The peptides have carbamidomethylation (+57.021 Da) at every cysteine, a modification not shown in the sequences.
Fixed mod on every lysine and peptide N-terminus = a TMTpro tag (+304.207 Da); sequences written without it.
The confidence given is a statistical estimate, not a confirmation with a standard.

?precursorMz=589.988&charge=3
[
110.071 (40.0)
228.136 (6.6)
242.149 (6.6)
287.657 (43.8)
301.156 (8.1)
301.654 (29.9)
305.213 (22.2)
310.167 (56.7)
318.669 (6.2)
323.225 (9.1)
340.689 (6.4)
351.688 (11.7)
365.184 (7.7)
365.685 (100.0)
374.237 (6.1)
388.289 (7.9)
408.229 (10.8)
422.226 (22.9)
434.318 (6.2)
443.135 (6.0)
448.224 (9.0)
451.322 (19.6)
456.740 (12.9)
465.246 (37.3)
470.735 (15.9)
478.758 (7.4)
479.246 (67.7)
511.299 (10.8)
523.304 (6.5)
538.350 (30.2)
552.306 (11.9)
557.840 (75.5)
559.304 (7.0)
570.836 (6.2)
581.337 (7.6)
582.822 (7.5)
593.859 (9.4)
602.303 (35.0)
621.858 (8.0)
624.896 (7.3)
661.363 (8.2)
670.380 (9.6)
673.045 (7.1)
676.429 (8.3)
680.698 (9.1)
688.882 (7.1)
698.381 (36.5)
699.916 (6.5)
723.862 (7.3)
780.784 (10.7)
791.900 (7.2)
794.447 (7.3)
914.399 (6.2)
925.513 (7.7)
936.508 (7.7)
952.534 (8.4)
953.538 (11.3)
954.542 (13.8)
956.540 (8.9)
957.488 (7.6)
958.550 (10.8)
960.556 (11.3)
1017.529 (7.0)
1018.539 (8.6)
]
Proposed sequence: CHQLNICSK
Confidence: almost certain, 99%
Modifications: only the fixed ones | Formula: C62[13C]14H128N18[15N]4O21S2 | Calculated mass: 1766.9417 Da | Matched intensity: 48% | Bond coverage: 8 of 8 | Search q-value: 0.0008 | Neutral mass: 1766.942 Da
Ions assigned:
- b3²⁺, 365.685
- b5²⁺, 479.246
- imm H, 110.071
- b1, 465.246
- y3, 698.381
- b2, 602.303
- y2, 538.350
- b2²⁺, 301.654
- b4²⁺, 422.226
- intact tag, 305.213
- y1, 451.322
- b5-NH3²⁺, 470.735
- y5, 925.513
- b5, 957.488
- y4-NH3, 794.447
- internal LN, 228.136
- internal QL, 242.149
- y3-H2O²⁺, 340.689

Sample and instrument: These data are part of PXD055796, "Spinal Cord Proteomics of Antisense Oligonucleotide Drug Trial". Organism: Homo sapiens. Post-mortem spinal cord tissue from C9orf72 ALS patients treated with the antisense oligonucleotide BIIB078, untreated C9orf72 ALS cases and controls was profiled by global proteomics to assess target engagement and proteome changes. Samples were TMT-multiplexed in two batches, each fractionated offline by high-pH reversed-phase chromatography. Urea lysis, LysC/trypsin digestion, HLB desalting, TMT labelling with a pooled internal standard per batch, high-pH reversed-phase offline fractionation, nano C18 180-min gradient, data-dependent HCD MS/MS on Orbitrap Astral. Sample conditions: run type: fraction series; material: spinal cord tissue; extract: high-pH reversed-phase peptide fraction; fraction: 05. Proteins were subjected to digestion with trypsin. Mass spectrometer: Orbitrap Astral. Fragmentation method: HCD.